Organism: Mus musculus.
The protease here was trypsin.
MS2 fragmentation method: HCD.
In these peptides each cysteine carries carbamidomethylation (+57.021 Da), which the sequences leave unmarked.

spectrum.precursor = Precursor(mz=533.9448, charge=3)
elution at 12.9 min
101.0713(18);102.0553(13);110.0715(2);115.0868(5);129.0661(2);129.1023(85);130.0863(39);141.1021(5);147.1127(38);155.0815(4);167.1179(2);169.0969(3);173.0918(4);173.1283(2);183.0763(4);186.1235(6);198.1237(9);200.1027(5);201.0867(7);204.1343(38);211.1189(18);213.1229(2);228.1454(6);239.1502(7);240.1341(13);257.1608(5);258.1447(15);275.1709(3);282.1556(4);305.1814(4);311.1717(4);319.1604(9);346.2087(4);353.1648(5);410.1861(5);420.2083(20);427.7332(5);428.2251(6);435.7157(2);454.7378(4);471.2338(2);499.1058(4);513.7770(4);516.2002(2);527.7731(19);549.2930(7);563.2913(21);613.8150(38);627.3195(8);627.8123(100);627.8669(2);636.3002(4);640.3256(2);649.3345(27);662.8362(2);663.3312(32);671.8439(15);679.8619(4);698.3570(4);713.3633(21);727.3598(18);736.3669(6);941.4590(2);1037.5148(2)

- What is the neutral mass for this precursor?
  M = (m/z − 1.00728) × 3 = 1598.813 Da.

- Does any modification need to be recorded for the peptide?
  Modifications to report: none.

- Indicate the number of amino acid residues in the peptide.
  The peptide has 15 residues.

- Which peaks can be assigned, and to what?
  m/z 147.1127: y1 +K
m/z 275.1709: y2 +Q
m/z 346.2087: y3 +A
m/z 228.1454: b2 +AR
m/z 428.2251: b4 +AE
m/z 627.3195: b6 +AQ
m/z 698.3570: b7 +A
m/z 427.7332: b8 2+ +R
m/z 527.7731: b10 2+ +AE
m/z 563.2913: b11 2+ +A
m/z 627.8123: b12 2+ +E
m/z 663.3312: b13 2+ +A
m/z 727.3598: b14 2+ +Q
m/z 129.1023: y1-H2O
m/z 130.0863: y1-NH3
m/z 257.1608: y2-H2O
m/z 258.1447: y2-NH3
m/z 211.1189: b2-NH3
m/z 282.1556: b3-NH3
m/z 454.7378: b9-NH3 2+
m/z 1037.5148: b10-NH3
m/z 173.0918: int(AE-CO)
m/z 183.0763: int(AE-H2O)
m/z 200.1027: int(AQ)
m/z 201.0867: int(AE)
m/z 101.0713: immonium Q
m/z 102.0553: immonium E

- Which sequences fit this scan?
  1. ARAEAQARAEAEAQK: 0.99